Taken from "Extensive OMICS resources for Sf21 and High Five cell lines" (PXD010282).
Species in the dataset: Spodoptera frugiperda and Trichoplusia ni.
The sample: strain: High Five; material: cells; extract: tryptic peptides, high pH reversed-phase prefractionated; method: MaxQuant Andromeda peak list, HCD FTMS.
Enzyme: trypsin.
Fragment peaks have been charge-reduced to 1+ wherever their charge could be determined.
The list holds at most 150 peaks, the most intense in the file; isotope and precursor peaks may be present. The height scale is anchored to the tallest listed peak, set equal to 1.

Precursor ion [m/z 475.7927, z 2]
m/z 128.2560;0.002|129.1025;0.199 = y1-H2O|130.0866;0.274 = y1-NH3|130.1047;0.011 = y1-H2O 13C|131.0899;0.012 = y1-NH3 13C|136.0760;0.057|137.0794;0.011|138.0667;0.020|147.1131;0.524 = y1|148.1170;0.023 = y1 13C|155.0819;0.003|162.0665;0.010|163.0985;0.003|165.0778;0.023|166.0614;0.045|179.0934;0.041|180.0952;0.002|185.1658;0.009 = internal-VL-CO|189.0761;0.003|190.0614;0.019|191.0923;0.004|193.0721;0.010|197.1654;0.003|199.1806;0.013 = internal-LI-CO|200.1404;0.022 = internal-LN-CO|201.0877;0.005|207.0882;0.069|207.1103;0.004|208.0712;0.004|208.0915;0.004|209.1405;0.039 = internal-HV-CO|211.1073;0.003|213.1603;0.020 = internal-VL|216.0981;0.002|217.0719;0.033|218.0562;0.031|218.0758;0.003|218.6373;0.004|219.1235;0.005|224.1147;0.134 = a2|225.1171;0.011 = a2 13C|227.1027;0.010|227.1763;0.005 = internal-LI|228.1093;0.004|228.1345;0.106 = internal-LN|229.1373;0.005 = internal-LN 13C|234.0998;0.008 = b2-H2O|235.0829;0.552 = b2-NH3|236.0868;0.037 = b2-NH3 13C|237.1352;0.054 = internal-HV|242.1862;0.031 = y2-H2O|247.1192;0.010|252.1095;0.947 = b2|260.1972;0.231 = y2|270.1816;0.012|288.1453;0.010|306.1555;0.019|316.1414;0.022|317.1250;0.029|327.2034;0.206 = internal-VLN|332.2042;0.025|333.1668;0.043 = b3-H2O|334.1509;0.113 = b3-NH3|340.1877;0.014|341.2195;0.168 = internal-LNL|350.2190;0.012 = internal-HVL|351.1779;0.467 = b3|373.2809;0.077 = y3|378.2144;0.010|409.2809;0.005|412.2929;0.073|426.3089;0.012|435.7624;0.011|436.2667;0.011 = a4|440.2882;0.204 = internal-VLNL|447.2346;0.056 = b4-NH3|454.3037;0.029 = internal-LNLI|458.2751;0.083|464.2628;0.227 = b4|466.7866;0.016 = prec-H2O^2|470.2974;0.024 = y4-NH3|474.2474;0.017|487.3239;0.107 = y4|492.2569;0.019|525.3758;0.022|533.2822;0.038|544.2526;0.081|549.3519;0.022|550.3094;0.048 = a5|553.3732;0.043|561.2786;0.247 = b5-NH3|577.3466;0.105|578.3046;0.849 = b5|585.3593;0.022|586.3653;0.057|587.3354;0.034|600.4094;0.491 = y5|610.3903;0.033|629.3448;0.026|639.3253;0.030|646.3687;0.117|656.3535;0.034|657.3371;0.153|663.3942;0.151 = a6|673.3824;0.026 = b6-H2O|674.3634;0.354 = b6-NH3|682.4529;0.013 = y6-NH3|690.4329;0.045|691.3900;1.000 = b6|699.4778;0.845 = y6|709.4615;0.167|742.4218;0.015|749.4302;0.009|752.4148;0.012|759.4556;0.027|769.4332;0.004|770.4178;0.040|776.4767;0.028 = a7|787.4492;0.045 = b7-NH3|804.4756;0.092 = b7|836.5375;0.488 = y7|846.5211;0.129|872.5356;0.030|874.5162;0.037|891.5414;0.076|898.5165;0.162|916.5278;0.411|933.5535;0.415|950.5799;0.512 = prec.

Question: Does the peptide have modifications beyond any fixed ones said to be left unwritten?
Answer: None to report.

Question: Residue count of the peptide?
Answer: Residue count: 8.

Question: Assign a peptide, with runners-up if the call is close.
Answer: NHVLNLIK (prob. 99%)

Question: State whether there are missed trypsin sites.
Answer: Missed cleavages: none.

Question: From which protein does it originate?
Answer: Uncharacterized protein LOC113494674 (LOC113494674, A0A7E5VKN5, Trichoplusia ni), residues 145 to 152.